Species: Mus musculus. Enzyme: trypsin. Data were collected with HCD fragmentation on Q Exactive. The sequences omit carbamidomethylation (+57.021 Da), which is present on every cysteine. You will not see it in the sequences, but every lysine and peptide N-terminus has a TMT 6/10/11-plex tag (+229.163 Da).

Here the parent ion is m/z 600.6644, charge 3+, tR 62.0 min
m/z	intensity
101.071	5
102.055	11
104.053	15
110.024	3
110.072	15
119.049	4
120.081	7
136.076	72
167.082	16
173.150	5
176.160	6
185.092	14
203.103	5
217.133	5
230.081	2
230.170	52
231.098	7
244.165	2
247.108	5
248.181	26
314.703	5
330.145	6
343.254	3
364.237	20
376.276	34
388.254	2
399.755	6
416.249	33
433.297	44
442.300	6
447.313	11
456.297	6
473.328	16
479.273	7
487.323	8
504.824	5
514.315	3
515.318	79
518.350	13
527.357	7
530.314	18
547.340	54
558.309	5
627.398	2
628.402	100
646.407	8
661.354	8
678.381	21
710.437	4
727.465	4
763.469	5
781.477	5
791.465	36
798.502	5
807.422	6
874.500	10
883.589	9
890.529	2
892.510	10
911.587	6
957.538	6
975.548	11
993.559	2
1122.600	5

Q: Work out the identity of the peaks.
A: 102.055 = immonium E; 104.053 = immonium M; 136.076 = immonium Y; 185.092 = int TT-18; 203.103 = int TT; 230.170 = cleaved tag; 231.098 = int TE; 376.276 = y1; 388.254 = a1; 416.249 = b1; 433.297 = y2; 487.323 = a2; 515.318 = b2; 530.314 = y3-17; 547.340 = y3; 628.402 = b3; 661.354 = y4-17; 678.381 = y4; 763.469 = a4; 791.465 = b4; 807.422 = y5; 874.500 = b5-18; 892.510 = b5; 975.548 = b6-18; 993.559 = b6; 1122.600 = b7

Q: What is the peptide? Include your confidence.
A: WVIYTTEMNGK - very strong